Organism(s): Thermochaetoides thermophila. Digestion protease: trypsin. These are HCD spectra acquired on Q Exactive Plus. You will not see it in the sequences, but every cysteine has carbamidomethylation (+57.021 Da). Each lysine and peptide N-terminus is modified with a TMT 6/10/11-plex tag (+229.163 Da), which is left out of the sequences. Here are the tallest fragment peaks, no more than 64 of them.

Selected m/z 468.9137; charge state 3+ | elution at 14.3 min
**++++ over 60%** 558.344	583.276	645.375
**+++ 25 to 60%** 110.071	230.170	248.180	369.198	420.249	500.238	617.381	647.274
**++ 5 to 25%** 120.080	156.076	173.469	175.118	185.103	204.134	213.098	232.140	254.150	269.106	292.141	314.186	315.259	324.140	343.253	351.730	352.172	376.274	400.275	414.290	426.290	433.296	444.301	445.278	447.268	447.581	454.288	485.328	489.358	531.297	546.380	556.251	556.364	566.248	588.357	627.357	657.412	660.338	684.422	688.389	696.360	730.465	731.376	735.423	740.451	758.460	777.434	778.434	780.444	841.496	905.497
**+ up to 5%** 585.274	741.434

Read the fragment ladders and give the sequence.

Precursor (3+) at m/z 468.9137: neutral mass 1403.719 Da.

Reading the y ions from the C-terminus, with water plus a proton (19.018) as the start:
y1 175.118: +156.100 = R
y2 232.140: +57.022 = G
y3 369.198: +137.058 = H
y4 500.238: +131.040 = M
y5 647.274: +147.036 = M(+15.99)
From the last y ion up to MH+: 757.45 = unidentified residues

Take a proton (1.007) as the start and read the b series from the N-terminus:
b1 343.253: +342.246 = L/I with the terminal +229.16
b2 444.301: +101.048 = T
b3 558.344: +114.043 = N
b4 645.375: +87.031 = S
b5 758.460: +113.085 = L/I
b6 905.497: +147.037 = M(+15.99)

The match is the peptide LTNSLM(ox)MHGR. Its calculated mass is 1403.722 Da. These steps cannot tell L from I.

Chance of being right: 0.98
Fragment matches:
  175.118 y1
  232.140 y2
  369.198 y3
  185.103 y3 2+
  500.238 y4
  647.274 y5
  324.140 y5 2+
  343.253 b1
  444.301 b2
  558.344 b3
  645.375 b4
  758.460 b5
  905.497 b6
  352.172 y3-NH3
  583.276 y5-CH4SO
  292.141 y5-CH4SO 2+
  696.360 y6-CH4SO
  426.290 b2-H2O
  740.451 b5-H2O
  741.434 b5-NH3
  841.496 b6-CH4SO
  315.259 a1
  617.381 a4
  730.465 a5
  447.581 parent-CH4SO 3+
  269.106 internal-MH
  110.071 H immonium
  230.170 tag ion